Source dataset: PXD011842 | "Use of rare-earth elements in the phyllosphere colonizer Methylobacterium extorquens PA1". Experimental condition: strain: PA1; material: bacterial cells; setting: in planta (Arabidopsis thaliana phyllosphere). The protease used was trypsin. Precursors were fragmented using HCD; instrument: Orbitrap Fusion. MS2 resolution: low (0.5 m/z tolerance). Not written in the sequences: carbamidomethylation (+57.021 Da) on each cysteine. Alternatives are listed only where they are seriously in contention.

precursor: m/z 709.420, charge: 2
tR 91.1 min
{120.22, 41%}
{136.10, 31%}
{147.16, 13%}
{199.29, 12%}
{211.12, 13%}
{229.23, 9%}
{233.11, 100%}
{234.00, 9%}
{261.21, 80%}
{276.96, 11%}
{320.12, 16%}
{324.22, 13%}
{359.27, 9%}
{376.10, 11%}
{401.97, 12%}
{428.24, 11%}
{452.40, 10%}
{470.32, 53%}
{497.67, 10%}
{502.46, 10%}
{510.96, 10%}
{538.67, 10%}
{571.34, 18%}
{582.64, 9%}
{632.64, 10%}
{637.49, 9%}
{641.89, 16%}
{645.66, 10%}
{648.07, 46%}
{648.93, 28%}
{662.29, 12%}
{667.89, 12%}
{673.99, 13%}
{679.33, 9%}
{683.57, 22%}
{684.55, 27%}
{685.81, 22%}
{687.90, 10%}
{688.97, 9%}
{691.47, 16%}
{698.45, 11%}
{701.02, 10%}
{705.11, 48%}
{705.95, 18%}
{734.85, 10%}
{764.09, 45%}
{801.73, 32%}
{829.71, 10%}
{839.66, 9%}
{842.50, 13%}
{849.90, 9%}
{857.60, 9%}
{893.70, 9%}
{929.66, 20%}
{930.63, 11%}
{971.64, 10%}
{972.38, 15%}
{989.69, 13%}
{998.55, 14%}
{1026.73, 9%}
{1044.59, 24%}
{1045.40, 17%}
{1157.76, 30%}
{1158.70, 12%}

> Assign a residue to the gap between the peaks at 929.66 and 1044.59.
gap=114.93; residue=aspartate (D); residue mass=115.03

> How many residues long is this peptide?
13 residues long.

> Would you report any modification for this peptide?
No modification to report.

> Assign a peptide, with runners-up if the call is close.
LFLDSGTLTPLLK - 99%

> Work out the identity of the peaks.
233.11 a2 | 261.21 b2 | 470.32 y4 | 120.22 imm F | 1157.76 y11 | 684.55 y6 | 1044.59 y10 | 929.66 y9 | 571.34 y5 | 1045.40 y10 13C | 842.50 y8 | 147.16 y1 | 930.63 y9 13C | 452.40 y4-H2O

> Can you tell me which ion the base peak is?
The peak at m/z 233.11 comes from a2, that is, the first 2 residues (LF), charge 1+, minus CO.

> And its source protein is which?
HTH-type transcriptional regulator TtmR (ttmR, P0DX95), residues 100 to 112.

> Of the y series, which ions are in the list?
y1, y4, y5, y6, y8, y9, y10 and y11.

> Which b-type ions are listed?
b2.